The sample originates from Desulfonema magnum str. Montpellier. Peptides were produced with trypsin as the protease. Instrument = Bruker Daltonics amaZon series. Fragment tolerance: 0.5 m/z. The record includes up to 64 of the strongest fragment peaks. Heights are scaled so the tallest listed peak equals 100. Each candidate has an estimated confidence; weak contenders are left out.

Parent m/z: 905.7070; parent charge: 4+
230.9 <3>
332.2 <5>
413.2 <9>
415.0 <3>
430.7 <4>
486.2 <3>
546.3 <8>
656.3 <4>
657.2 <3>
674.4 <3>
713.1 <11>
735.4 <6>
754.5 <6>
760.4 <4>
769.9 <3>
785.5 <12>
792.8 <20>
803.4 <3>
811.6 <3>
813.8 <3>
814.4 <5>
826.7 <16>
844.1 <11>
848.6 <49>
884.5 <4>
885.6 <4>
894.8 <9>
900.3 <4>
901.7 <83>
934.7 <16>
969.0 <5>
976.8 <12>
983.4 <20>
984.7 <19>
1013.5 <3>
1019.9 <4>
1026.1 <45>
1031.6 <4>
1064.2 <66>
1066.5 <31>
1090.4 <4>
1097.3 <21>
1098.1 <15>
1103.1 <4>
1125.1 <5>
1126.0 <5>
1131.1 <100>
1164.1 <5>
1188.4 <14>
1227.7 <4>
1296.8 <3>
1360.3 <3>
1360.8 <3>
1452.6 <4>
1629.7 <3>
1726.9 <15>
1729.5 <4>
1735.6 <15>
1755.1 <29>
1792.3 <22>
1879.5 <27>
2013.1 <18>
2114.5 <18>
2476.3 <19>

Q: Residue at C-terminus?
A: K, that is, lysine.

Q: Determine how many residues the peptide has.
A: 34 residues in total.

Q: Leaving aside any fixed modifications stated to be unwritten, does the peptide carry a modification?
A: No reportable modification.

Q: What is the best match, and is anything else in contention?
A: MVTVDGAEVELTDGAYTIESIDAAHTIVASFEHK
Probability correct: 99%

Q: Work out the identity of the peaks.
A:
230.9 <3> [b2]
332.2 <5> [b3]
413.2 <9> [y3]
415.0 <3> [?]
430.7 <4> [?]
486.2 <3> [?]
546.3 <8> [b5]
656.3 <4> [b7-H2O]
657.2 <3> [?]
674.4 <3> [b7]
713.1 <11> [?]
735.4 <6> [y20(3+)]
754.5 <6> [?]
760.4 <4> [?]
769.9 <3> [y14(2+)]
785.5 <12> [b8-H2O]
792.8 <20> [y22(3+)]
803.4 <3> [b8]
811.6 <3> [?]
813.8 <3> [?]
814.4 <5> [?]
826.7 <16> [?]
844.1 <11> [?]
848.6 <49> [?]
884.5 <4> [b9-H2O]
885.6 <4> [?]
894.8 <9> [?]
900.3 <4> [?]
901.7 <83> [?]
934.7 <16> [y17(2+)]
969.0 <5> [?]
976.8 <12> [?]
983.4 <20> [?]
984.7 <19> [y18(2+)]
1013.5 <3> [?]
1019.9 <4> [?]
1026.1 <45> [?]
1031.6 <4> [?]
1064.2 <66> [y30(3+)]
1066.5 <31> [y19(2+)]
1090.4 <4> [?]
1097.3 <21> [y31(3+)]
1098.1 <15> [?]
1103.1 <4> [?]
1125.1 <5> [?]
1126.0 <5> [?]
1131.1 <100> [y21(2+)]
1164.1 <5> [?]
1188.4 <14> [y22(2+)]
1227.7 <4> [b12-H2O]
1296.8 <3> [?]
1360.3 <3> [?]
1360.8 <3> [b13]
1452.6 <4> [?]
1629.7 <3> [?]
1726.9 <15> [?]
1729.5 <4> [?]
1735.6 <15> [?]
1755.1 <29> [y16]
1792.3 <22> [?]
1879.5 <27> [?]
2013.1 <18> [?]
2114.5 <18> [?]
2476.3 <19> [y23]

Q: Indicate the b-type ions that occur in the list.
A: b2, b3, b5, b7, b8 and b13.

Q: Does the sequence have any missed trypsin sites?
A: No, none.

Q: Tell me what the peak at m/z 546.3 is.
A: The peak at m/z 546.3 comes from b5, that is, the first 5 residues (MVTVD), charge 1+.